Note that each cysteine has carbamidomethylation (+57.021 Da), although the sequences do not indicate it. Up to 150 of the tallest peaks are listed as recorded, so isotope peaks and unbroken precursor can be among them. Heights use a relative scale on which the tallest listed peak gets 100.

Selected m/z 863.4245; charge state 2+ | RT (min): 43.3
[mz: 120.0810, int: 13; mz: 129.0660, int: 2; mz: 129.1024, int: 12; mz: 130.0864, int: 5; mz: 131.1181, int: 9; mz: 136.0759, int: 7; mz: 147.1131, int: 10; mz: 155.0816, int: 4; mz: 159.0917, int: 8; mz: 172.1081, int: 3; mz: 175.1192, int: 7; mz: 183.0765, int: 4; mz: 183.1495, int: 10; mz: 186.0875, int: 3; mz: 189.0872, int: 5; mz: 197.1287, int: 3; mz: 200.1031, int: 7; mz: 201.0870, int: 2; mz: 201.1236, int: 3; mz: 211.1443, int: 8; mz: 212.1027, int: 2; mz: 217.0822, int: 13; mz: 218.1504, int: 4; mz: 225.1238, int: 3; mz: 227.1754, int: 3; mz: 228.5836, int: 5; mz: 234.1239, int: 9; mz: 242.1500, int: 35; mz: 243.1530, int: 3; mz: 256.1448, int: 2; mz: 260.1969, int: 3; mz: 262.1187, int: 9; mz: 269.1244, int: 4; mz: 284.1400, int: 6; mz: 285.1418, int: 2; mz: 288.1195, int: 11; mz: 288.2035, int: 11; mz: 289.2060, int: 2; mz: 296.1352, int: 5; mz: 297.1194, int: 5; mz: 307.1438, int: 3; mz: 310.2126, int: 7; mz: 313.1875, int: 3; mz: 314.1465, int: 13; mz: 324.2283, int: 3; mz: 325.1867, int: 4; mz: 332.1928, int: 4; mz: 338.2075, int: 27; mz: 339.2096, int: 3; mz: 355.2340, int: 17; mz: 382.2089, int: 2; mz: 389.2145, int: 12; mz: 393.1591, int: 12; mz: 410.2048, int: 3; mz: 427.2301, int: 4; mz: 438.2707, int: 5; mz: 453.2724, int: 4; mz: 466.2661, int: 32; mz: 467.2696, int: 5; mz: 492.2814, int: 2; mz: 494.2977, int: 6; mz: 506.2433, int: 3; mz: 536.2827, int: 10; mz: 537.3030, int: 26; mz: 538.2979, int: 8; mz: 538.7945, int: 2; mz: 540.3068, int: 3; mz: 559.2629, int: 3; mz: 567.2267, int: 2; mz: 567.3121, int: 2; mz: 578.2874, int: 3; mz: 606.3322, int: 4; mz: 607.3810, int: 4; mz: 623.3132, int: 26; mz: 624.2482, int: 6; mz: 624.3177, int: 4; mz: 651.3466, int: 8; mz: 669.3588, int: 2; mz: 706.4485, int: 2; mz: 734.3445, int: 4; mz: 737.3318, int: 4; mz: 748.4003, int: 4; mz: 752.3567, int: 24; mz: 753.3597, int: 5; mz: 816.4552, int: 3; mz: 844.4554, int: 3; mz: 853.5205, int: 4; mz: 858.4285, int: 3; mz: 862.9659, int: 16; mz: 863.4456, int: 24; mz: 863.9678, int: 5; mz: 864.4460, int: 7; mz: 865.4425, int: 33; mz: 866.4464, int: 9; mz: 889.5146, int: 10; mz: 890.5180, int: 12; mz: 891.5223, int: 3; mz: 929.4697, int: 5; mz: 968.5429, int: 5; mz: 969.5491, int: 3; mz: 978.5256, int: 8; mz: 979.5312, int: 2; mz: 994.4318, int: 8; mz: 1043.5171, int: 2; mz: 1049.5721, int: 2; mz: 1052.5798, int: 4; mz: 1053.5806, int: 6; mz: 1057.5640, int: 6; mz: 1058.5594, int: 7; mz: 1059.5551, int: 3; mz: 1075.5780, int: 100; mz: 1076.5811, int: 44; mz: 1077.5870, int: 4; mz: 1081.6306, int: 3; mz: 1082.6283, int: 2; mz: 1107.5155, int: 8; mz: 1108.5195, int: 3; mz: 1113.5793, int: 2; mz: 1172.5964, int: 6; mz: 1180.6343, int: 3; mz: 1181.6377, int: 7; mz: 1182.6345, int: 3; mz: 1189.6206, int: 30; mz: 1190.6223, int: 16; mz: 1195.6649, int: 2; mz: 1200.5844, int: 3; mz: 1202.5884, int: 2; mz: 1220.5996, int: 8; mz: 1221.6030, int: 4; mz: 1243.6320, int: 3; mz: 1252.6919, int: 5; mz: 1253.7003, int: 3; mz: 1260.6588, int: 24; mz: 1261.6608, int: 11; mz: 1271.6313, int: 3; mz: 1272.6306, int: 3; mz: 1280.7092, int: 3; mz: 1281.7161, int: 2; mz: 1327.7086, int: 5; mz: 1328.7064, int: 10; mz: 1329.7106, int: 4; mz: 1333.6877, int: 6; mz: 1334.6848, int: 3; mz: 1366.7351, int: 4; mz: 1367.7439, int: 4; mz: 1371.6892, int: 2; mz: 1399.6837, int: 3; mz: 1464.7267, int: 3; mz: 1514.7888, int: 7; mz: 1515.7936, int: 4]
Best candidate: NFMLLIEQLGMECK (0.90)
Formula: C75H124N18O22S3 | Theoretical neutral mass: 1724.8300 Da | Error: +2.6 ppm | Matched intensity: 12% | Bonds covered: 10 of 13 | Protein's organism: Homo sapiens | Neutral mass: 1724.834 Da
What each peak is: immonium F at 120.0810; y(1)-18 at 129.1024; y(1)-17 at 130.0864; y(1) at 147.1131; a(2) at 234.1239; b(2) at 262.1187; y(2) at 307.1438; b(3) at 393.1591; b(4) at 506.2433; y(4) at 567.2267; y(5) at 624.2482; y(6) at 737.3318; y(8) at 994.4318; y(9) at 1107.5155; y(9) M+1 at 1108.5195; y(10)-18 at 1202.5884; y(10) at 1220.5996; y(10) M+1 at 1221.6030; y(11) at 1333.6877; y(11) M+1 at 1334.6848; y(12) at 1464.7267
Probable second peptide in the scan: SEAANGNLDFVLSFLK/2 at m/z 862.94, with b(2) at 217.0822; y(2) at 260.1969; b(3) at 288.1195; y(4) at 494.2977; y(5) at 607.3810; y(6) at 706.4485; y(7) at 853.5205; y(8) at 968.5429; y(9) at 1081.6306; y(10) at 1195.6649; y(11) at 1252.6919; y(12) at 1366.7351

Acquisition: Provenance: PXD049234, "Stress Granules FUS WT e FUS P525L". Material from Homo sapiens was analysed. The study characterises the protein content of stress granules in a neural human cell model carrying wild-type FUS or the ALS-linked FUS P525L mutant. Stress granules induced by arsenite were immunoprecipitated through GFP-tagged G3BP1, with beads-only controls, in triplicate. The digest was prepared with trypsin. Instrument: Orbitrap Exploris 480 (fragmentation by HCD).